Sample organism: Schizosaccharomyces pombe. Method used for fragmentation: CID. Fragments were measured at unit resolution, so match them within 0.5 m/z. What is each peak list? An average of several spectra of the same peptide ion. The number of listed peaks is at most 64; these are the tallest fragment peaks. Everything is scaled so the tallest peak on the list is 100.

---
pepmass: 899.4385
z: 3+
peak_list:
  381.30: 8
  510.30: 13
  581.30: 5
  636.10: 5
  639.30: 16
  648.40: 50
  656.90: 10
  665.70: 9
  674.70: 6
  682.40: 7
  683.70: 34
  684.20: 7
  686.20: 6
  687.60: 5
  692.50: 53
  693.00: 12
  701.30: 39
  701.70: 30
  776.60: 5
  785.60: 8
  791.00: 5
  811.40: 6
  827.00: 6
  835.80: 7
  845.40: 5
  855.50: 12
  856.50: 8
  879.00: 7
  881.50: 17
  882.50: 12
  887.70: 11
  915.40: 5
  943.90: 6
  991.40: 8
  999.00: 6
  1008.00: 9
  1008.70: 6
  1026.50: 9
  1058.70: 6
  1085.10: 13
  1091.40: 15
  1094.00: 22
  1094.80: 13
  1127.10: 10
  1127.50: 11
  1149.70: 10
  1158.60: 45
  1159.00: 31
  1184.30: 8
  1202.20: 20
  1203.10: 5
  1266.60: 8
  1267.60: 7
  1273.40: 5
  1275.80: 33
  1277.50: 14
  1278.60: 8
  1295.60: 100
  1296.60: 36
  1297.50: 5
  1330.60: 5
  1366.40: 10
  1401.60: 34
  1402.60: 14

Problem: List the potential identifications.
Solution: KAGTTNASIAAESGAAPATESQTAESFK (99%)

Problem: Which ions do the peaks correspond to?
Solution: 381.30: y3, 510.30: y4, 581.30: y5, 682.40: y6, 1026.50: y9, 1127.50: y10, 1295.60: y12, 648.40: y12(2+), 1366.40: y13, 683.70: y13(2+), 915.40: b10, 1330.60: b15, 665.70: b15(2+), 1401.60: b16, 701.30: b16(2+), 785.60: b18(2+), 835.80: b19(2+), 943.90: b21(2+), 1008.00: b22(2+), 1058.70: b23(2+), 1094.00: b24(2+), 1158.60: b25(2+), 1202.20: b26(2+), 1275.80: b27(2+), 1277.50: y12-H2O, 656.90: b15-H2O(2+), 692.50: b16-H2O(2+), 776.60: b18-H2O(2+), 827.00: b19-H2O(2+), 999.00: b22-H2O(2+), 1085.10: b24-H2O(2+), 1149.70: b25-H2O(2+), 1266.60: b27-H2O(2+), 1278.60: y12-H2O+i, 1296.60: y12+i, 1402.60: b16+i

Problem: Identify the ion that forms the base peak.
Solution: m/z 1295.60 represents y12, namely the last 12 residues (PATESQTAESFK), charge 1+.

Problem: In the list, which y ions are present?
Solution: y3, y4, y5, y6, y9, y10, y12 and y13.